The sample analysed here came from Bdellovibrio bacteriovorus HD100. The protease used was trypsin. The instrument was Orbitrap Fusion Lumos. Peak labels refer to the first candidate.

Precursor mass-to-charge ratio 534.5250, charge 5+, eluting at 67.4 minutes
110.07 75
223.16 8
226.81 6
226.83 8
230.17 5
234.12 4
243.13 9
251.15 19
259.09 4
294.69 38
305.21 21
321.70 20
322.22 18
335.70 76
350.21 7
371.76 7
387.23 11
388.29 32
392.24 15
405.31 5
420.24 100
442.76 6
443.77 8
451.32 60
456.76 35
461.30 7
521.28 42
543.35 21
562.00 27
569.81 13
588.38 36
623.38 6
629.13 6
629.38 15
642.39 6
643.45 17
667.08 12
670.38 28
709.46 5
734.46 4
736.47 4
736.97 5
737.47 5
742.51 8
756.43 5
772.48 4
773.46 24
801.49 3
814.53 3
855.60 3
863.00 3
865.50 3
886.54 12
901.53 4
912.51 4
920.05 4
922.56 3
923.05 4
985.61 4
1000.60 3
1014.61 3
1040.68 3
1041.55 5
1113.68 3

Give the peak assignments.
451.32 y1; 588.38 y2; 294.69 y2^2+; 773.46 y4; 387.23 y4^2+; 886.54 y5; 443.77 y5^2+; 985.61 y6; 709.46 y7^2+; 814.53 y9^2+; 543.35 y9^3+; 629.38 y11^3+; 667.08 y12^3+; 420.24 b1; 670.38 b3; 335.70 b3^2+; 392.24 b4^2+; 912.51 b5; 456.76 b5^2+; 1041.55 b6; 521.28 b6^2+; 569.81 b7^2+; 562.00 b9^3+; 350.21 y3-NH3^2+; 756.43 y4-NH3; 642.39 a3; 223.16 int(IH-CO); 243.13 int(LE); 251.15 int(IH); 259.09 int(EE); 643.45 int(PIK[+304.2071]); 742.51 int(PIK[+304.2071]V); 772.48 int(EPIK[+304.2071]); 855.60 int(PIK[+304.2071]VL); 110.07 immonium H; 305.21 tag ion

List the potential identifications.
[+304.2071]-DIHLEEPIK[+304.2071]VLGQHK[+304.2071] (99%)

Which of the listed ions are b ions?
b1, b3, b4, b5, b6, b7 and b9.

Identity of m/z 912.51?
The annotation at m/z 912.51 is b5, which stands for the first 5 residues (DIHLE), charge 1+.